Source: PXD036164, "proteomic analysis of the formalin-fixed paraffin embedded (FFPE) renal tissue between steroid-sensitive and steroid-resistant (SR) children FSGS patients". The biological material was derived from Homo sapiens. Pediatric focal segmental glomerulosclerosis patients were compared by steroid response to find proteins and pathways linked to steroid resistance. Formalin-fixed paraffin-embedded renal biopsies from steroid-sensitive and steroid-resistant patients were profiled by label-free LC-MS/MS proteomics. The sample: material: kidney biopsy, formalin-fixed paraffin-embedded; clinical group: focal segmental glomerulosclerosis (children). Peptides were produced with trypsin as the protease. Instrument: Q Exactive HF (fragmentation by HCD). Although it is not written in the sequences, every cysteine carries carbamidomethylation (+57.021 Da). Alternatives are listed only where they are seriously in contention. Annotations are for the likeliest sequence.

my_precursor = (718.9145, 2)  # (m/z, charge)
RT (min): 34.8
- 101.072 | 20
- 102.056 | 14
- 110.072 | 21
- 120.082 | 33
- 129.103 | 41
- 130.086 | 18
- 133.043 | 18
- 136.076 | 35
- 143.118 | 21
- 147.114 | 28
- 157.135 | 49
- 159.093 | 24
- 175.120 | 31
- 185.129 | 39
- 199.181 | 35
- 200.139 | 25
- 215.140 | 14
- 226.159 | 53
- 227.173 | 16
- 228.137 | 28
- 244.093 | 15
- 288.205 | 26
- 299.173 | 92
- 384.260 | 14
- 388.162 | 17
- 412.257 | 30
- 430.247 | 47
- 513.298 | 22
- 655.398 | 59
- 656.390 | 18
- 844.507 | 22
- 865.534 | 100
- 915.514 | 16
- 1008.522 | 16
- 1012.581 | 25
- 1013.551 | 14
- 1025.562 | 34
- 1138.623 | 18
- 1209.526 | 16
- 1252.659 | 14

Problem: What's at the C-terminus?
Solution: K, lysine.

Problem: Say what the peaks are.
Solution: 129.10 [y1-H2O] | 130.09 [y1-NH3] | 133.04 [C(cam) immonium] | 147.11 [y1] | 157.14 [a2] | 159.09 [W immonium] | 185.13 [b2] | 200.14 [int. IN-CO] | 228.14 [int. IN] | 299.17 [b3] | 384.26 [a4] | 412.26 [b4] | 430.25 [y3] | 655.40 [y5] | 865.53 [y7] | 1025.56 [y8]

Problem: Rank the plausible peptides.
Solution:
1) AINLCPLPKPWK, near certain, 99%

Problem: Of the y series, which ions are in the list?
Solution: y1, y3, y5, y7 and y8.

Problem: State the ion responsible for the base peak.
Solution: The peak at m/z 865.534 comes from y7, that is, the last 7 residues (PLPKPWK), charge 1+.

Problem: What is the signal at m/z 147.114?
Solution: Ion y1 is the peak at m/z 147.114: the last residue (K), charge 1+.

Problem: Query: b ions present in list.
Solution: b2, b3 and b4.